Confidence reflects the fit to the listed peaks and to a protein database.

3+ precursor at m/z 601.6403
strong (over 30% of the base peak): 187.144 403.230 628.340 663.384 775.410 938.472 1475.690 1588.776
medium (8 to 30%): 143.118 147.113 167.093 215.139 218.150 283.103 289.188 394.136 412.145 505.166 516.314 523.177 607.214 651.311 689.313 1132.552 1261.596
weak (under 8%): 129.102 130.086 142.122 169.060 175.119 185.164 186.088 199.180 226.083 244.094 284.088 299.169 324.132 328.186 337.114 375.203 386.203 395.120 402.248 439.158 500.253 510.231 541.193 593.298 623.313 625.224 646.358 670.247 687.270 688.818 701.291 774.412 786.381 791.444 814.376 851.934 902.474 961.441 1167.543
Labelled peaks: y1 +R (175.119); y3 +IN (402.248); y5 +PE (628.340); y6 +F (775.410); y7 +Y (938.472); y8 +H[Carbamidomethyl] (1132.552); y9 +E (1261.596); y10 2+ +D (688.818); y11 +V (1475.690); y12 +I (1588.776); b2 +TI (215.139); y12-NH3 2+ (786.381); a2 (187.144); EH[Carbamidomethyl] internal (324.132); IVD internal (328.186); DEH[Carbamidomethyl] internal (439.158)
Proposed peptide: TIIVDEH[Carbamidomethyl]YFPEINR (more likely than not); else TIIVDE[Carbamidomethyl]HYFPEINR (less likely)
Positional isomers that this scan does not fully resolve.
Measured neutral mass: 1801.899 Da

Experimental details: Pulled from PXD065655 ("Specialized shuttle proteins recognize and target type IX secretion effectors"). The origin of the sample is Flavobacterium johnsoniae. The sample: strain: CJ1827 (streptomycin-resistant derivative of ATCC 17061); material: cell lysate; medium: Casitone Yeast Extract (CYE); extract: anti-GFP co-immunoprecipitation after DSSO cross-linking. Proteins were digested with trypsin. Spectrometer: Q Exactive Plus. Fragment m/z values are singly charged equivalents where a charge could be assigned, and as recorded otherwise.